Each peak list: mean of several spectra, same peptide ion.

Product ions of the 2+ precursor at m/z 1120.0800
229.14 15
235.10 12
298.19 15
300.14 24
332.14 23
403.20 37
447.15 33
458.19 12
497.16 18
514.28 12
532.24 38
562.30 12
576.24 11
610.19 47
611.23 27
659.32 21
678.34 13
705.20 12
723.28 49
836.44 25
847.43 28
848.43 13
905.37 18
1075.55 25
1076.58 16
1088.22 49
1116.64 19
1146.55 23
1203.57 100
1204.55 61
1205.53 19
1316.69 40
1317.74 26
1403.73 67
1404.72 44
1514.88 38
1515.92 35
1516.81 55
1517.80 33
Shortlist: {"YLM(ox)GEILSIGAEVSEVEAGKK": "99%"}
Chemical formula: C98H163N23O34S; Intensity explained: 70%; Order not fixed by the main ion series: Y1-E5, E12-V13, S14-V16, G19-K21
Marked peaks:
229.14 15 ?
235.10 12 ?
298.19 15 ?
300.14 24 ?
332.14 23 y3
403.20 37 y4
447.15 33 ?
458.19 12 ?
497.16 18 ?
514.28 12 y5-H2O
532.24 38 y5
562.30 12 ?
576.24 11 ?
610.19 47 b5
611.23 27 ?
659.32 21 y13²⁺
678.34 13 ?
705.20 12 b6-H2O
723.28 49 b6
836.44 25 b7
847.43 28 y8
848.43 13 y8 isotope
905.37 18 b8-H2O
1075.55 25 y10
1076.58 16 y10 isotope
1088.22 49 ?
1116.64 19 ?
1146.55 23 y11
1203.57 100 y12
1204.55 61 y12 isotope
1205.53 19 ?
1316.69 40 y13
1317.74 26 y13 isotope
1403.73 67 y14
1404.72 44 y14 isotope
1514.88 38 ?
1515.92 35 ?
1516.81 55 y15
1517.80 33 y15 isotope

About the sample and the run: The sample originates from Zea mays. Fragmentation type: HCD. Fragment masses are of low resolution, good to about 0.5 m/z.